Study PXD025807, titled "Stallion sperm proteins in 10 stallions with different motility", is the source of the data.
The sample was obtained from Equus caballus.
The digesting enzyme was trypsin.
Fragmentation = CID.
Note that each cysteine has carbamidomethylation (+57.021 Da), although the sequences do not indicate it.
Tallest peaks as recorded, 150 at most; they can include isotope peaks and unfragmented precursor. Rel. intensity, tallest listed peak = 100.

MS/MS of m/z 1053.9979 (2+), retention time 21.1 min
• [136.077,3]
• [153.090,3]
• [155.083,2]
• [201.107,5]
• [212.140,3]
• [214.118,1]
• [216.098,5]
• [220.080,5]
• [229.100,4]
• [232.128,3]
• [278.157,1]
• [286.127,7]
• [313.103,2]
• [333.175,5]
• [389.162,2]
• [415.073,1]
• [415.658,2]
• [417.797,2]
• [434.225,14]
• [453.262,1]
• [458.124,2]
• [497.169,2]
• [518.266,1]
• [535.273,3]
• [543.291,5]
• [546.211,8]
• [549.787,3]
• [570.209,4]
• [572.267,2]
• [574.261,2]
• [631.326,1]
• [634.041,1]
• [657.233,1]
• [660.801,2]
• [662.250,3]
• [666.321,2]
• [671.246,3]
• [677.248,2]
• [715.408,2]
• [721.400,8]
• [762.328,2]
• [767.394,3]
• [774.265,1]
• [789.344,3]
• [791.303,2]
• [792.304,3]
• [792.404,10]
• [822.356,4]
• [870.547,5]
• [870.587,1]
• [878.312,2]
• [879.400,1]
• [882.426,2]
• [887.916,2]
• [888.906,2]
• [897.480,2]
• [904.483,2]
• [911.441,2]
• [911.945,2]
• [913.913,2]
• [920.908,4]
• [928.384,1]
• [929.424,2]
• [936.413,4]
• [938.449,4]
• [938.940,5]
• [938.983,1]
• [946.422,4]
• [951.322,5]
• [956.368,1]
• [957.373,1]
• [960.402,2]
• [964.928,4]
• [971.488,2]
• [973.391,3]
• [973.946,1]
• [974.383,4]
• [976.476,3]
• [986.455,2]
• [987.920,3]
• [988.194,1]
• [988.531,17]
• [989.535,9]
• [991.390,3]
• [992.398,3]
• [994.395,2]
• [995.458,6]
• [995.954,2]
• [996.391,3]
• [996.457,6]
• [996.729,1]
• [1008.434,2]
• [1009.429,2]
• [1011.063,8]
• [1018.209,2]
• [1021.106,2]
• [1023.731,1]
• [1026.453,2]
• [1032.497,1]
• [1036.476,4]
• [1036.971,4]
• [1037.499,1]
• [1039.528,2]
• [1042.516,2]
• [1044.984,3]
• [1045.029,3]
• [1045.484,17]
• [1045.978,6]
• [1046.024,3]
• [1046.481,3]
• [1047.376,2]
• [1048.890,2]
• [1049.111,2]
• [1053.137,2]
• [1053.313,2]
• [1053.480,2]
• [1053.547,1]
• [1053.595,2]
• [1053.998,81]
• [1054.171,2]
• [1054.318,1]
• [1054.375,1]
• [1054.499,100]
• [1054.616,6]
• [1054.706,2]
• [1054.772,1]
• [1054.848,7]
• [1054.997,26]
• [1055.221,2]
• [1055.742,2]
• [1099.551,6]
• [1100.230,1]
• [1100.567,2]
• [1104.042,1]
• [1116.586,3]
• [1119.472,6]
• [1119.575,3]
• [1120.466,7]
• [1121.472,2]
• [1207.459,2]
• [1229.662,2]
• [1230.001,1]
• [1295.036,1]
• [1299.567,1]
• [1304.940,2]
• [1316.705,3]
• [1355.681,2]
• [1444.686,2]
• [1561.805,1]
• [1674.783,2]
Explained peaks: y2 232.128 | y3 333.175 | y4 434.225 | y5 535.273 | y7 792.404 | y9 988.531 | y10 1116.586 | y11 1229.662 | y12 1316.705 | y14 1561.805 | y16^2 911.441 | b2 155.083 | b3 286.127 | b5 546.211 | b6 677.248 | b7 791.303 | b8 878.312 | b9 991.390 | b10 1119.472 | b16^2 887.916 | b17^2 938.449 | b18^2 995.458 | y2-18 214.118 | y9-17 971.488 | y10-17 1099.551 | y10-18^2 549.787 | b7-17 774.265 | b9-18 973.391 | b9-17 974.383 | b16-17^2 879.400 | b17-18^2 929.424 | b18-18^2 986.455 | precursor-18^2 1044.984 | precursor-17^2 1045.484 | precursor^2 1053.998 | int PM-28 201.107 | int TN 216.098 | int PM 229.100 | y16^2 13C 911.945 | y9 13C 989.535 | b9 13C 992.398 | b18^2 13C 995.954 | precursor-17^2 13C 1045.978 | precursor-17^2 13C2 1046.481 | b10 13C 1120.466 | b10 13C2 1121.472
Plausible peptides:
1. GPMMEMNSIQPVKETTTNV | 99%
Modifications: none
Matched intensity: 43%
Bond coverage: 14 of 18
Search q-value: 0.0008
Neutral mass: 2105.981 Da
Order taken from the database: G1-P2, M4-E5, P11-V12, K13-E14